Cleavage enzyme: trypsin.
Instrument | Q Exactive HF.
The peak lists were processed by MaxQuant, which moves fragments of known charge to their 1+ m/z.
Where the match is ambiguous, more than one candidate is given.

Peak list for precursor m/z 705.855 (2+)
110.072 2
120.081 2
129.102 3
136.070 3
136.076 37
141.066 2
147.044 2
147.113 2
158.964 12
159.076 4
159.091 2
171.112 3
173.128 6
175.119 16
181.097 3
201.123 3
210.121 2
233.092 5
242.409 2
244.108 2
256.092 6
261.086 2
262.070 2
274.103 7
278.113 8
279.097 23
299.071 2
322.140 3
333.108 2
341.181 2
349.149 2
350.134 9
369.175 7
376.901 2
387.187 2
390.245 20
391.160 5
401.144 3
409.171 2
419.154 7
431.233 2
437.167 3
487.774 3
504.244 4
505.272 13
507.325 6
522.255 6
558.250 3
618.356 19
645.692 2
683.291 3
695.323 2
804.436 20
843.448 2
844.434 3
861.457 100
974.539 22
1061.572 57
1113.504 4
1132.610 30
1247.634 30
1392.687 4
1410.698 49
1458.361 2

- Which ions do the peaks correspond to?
  136.076 = Y immonium | 141.066 = int(AS-H2O) | 159.076 = int(AS) | 159.091 = W immonium | 171.112 = int(IG) | 173.128 = int(SI-CO) | 175.119 = y_1 | 201.123 = int(SI) | 244.108 = int(GW) | 256.092 = int(N(deam)AS-H2O) | 261.086 = b_2-H2O | 262.070 = b_2-NH3 | 274.103 = int(N(deam)AS) | 279.097 = b_2 | 322.140 = a_3 | 333.108 = b_3-NH3 | 350.134 = b_3 | 387.187 = int(N(deam)ASI) | 390.245 = y_3 | 409.171 = a_4 | 419.154 = b_4-H2O | 431.233 = y_7^2 | 437.167 = b_4 | 487.774 = y_8^2 | 505.272 = y_4 | 618.356 = y_5 | 804.436 = y_6 | 843.448 = y_7-H2O | 844.434 = y_7-NH3 | 861.457 = y_7 | 974.539 = y_8 | 1061.572 = y_9 | 1132.610 = y_10 | 1247.634 = y_11 | 1410.698 = prec

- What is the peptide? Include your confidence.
  YN(deam)ASIGWIDSKR (99%)

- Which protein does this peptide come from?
  Peptide/opine/nickel ABC uptake transporter, substrate-binding protein (NCAV_0776, A0A2K5AQR5), residues 639 to 650.

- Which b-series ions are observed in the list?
  b2, b3 and b4.

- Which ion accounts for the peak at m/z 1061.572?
  m/z 1061.572 = y_9; the last 9 residues (SIGWIDSKR), charge 1+.